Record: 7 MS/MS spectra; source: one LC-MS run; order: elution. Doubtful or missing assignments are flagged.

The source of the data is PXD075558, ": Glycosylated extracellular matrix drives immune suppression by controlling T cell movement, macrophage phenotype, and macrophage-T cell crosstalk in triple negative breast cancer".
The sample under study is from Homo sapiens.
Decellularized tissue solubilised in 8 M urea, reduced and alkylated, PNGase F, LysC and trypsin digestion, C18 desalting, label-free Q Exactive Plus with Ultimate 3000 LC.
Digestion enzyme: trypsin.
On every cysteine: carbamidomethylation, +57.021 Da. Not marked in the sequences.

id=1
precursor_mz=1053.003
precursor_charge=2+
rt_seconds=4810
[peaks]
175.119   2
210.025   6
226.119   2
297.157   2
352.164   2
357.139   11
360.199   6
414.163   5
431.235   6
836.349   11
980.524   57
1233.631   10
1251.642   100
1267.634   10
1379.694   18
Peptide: GSP[+15.9949]GADGPAGAP[+15.9949]GTPGPQGIAGQR
Certainty: 30%
Observed mass: 2103.991 Da
Fragment assignments: y1 at 175.119 | y3 at 360.199 | y4 at 431.235 | y10 at 980.524 | y13 at 1251.642 | y15 at 1379.694 | y13-H2O at 1233.631 | b11-H2O at 836.349 | internal-PQ at 226.119 | internal-PAGA at 297.157 | internal-P[+15.9949]GAD at 357.139 | internal-P[+15.9949]GADG at 414.163

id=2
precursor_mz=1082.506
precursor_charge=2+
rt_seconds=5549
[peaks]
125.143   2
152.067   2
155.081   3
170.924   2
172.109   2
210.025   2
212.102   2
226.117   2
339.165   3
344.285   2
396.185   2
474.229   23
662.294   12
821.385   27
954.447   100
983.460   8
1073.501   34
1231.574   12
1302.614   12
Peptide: GAAGPP[+15.9949]GPP[+15.9949]GAAGTP[+15.9949]GLQGMP[+15.9949]GER
Certainty: 30%
Observed mass: 2162.997 Da
Fragment assignments: y4 at 474.229 | y6 at 662.294 | y10 at 1073.501 | y12 at 1231.574 | y13 at 1302.614 | y20++ at 954.447 | a3 at 172.109 | internal-GP at 155.081 | internal-AGP at 226.117 | internal-AGPP[+15.9949] at 339.165

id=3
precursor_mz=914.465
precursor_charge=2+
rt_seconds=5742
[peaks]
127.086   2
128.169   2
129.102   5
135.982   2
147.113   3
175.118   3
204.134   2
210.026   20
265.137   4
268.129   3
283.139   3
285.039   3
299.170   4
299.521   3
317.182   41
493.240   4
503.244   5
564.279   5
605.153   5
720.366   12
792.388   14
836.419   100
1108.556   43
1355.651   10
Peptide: VGPP[+15.9949]GPAGAP[+15.9949]GPAGPLGEP[+15.9949]GK
Certainty: 30%
Observed mass: 1826.915 Da
Fragment assignments: y1 at 147.113 | y2 at 204.134 | y3 at 317.182 | y5 at 503.244 | y12 at 1108.556 | y19++ at 836.419 | b9 at 720.366 | y3-H2O at 299.170 | a2 at 129.102 | internal-GPP[+15.9949] at 268.129 | internal-GPAG at 283.139 | internal-PP[+15.9949]GPAG at 493.240

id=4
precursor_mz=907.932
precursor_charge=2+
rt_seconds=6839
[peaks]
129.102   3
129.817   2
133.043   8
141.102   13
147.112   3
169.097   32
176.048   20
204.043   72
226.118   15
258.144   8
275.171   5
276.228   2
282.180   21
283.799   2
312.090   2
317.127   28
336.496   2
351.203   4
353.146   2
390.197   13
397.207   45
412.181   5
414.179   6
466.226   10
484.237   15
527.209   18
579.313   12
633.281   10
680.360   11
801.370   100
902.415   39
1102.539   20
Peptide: [+43.0058]-CIPALDSLTPANEDQK
Certainty: 90%
Monoisotopic mass: 1813.8516 Da | Explained intensity: 88% | Bond coverage: 10 of 15 | From protein: 60 kDa heat shock protein, mitochondrial (HSPD1, P10809) | Species: Homo sapiens | Observed mass: 1813.849 Da
Fragment assignments: y1 at 147.112 | y2 at 275.171 | y3 at 390.197 | y5 at 633.281 | y7 at 801.370 | y8 at 902.415 | y10 at 1102.539 | b1 at 204.043 | b2 at 317.127 | b3 at 414.179 | y1-H2O at 129.102 | y2-NH3 at 258.144 | a1 at 176.048 | internal-PA-CO at 141.102 | internal-PA at 169.097 | internal-IPA at 282.180 | internal-PALD at 397.207 | internal-PANE at 412.181 | internal-PALDS at 484.237 | internal-PANED at 527.209 | immonium C(cam) at 133.043

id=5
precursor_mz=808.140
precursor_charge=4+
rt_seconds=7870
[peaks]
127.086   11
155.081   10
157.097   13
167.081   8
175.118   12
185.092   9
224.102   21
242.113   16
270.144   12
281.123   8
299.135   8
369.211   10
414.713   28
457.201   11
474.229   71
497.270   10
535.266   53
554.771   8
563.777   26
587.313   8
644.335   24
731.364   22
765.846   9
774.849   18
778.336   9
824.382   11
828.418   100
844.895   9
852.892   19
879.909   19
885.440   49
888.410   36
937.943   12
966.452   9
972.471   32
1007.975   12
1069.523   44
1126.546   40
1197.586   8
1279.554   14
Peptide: GPSGP[+15.9949]P[+15.9949]GPDGNKGEP[+15.9949]GVVGAVGTAGPSGPSGLP[+15.9949]GER
Certainty: 35%
Other possibilities: GPSGPP[+15.9949]GP[+15.9949]DGNKGEP[+15.9949]GVVGAVGTAGPSGPSGLP[+15.9949]GER, 35%
The fragments leave the site open.
Observed mass: 3228.531 Da
Fragment assignments (first sequence): y1 at 175.118 | y4 at 474.229 | y5 at 587.313 | y6 at 644.335 | y7 at 731.364 | y8 at 828.418 | y8++ at 414.713 | y9 at 885.440 | y10 at 972.471 | y11 at 1069.523 | y11++ at 535.266 | y12 at 1126.546 | y12++ at 563.777 | y13 at 1197.586 | b2 at 155.081 | b3 at 242.113 | b4 at 299.135 | b14 at 1279.554 | b17++ at 774.849 | b18++ at 824.382 | b19++ at 852.892 | b20++ at 888.410 | b21++ at 937.943 | b22++ at 966.452 | y4-NH3 at 457.201 | y12-H2O++ at 554.771 | b3-H2O at 224.102 | b4-H2O at 281.123 | b17-H2O++ at 765.846 | b23-H2O++ at 1007.975 | a2 at 127.086 | internal-GV at 157.097 | internal-PS-H2O at 167.081 | internal-PS at 185.092 | internal-P[+15.9949]GV at 270.144 | internal-P[+15.9949]GVV at 369.211 | internal-P[+15.9949]GVVGA at 497.270

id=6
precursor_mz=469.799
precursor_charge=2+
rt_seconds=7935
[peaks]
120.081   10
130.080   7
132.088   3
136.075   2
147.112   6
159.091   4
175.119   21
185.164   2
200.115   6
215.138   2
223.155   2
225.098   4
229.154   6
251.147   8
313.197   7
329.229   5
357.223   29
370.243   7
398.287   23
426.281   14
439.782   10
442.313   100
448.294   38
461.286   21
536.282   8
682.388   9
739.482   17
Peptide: [+43.0058]-RLIQIPR
Certainty: 85%
Monoisotopic mass: 937.5821 Da | Explained intensity: 31% | Bond coverage: 4 of 6 | From protein: Huntingtin-interacting protein 1-related protein (HIP1R, O75146) | Species: Homo sapiens | Observed mass: 937.583 Da
Fragment assignments: y1 at 175.119 | y6 at 739.482 | y6++ at 370.243 | b1 at 200.115 | b2 at 313.197 | b3 at 426.281 | a3 at 398.287 | parent-NH3++ at 461.286

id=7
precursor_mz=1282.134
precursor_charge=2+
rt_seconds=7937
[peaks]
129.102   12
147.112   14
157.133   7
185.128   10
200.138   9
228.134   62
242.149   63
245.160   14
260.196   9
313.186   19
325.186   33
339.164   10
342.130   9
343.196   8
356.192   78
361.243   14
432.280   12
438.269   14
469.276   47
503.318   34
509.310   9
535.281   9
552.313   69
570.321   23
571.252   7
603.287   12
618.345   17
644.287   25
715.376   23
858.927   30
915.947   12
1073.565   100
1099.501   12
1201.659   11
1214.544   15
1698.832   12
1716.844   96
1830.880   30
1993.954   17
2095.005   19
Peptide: [+43.0058]-AIQLTYNPDESSKPNMIDAATLK
Certainty: 90%
Monoisotopic mass: 2562.2636 Da | Explained intensity: 90% | Bond coverage: 14 of 22 | From protein: Fibrinogen gamma chain (FGG, P02679) | Species: Homo sapiens | Observed mass: 2562.253 Da
Fragment assignments: y1 at 147.112 | y2 at 260.196 | y3 at 361.243 | y4 at 432.280 | y5 at 503.318 | y6 at 618.345 | y10 at 1073.565 | y11 at 1201.659 | y16 at 1716.844 | y16++ at 858.927 | y17 at 1830.880 | y17++ at 915.947 | y18 at 1993.954 | y19 at 2095.005 | b2 at 228.134 | b3 at 356.192 | b4 at 469.276 | b5 at 570.321 | y1-H2O at 129.102 | y16-H2O at 1698.832 | b3-NH3 at 339.164 | b5-H2O at 552.313 | b6-H2O at 715.376 | a2 at 200.138 | internal-IQ at 242.149 | internal-SKP at 313.186 | internal-QLT-H2O at 325.186 | internal-PDE at 342.130 | internal-QLT at 343.196 | internal-PNMID at 571.252 | internal-PDESSK at 644.287